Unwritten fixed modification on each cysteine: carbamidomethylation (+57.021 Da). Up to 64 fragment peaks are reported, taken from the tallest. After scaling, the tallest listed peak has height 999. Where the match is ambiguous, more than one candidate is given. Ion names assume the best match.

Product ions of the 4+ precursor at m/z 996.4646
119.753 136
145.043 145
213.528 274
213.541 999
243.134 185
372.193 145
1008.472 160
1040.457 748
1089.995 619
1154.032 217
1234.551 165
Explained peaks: 1040.457: y19²⁺; 1089.995: y20²⁺ +V; 1154.032: y21²⁺ +Q; 243.134: b2 +EL; 1008.472: y19-CH4SO²⁺; 372.193: b3-H2O
Best match: ELFASALSNDLLQNCQVSEEDGRGEPAM(+15.99)ESSQIVSR
Confidence: 60%
Next best: anything else (prob. 40%)

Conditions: Species of origin: Mus musculus. The sample: strain: mHippoE-2; material: hippocampal cell line lysate; extract: RNA pulldown, streptavidin-agarose, biotin elution. Digestion: trypsin. The mass spectrometer used for acquisition was Q Exactive HF.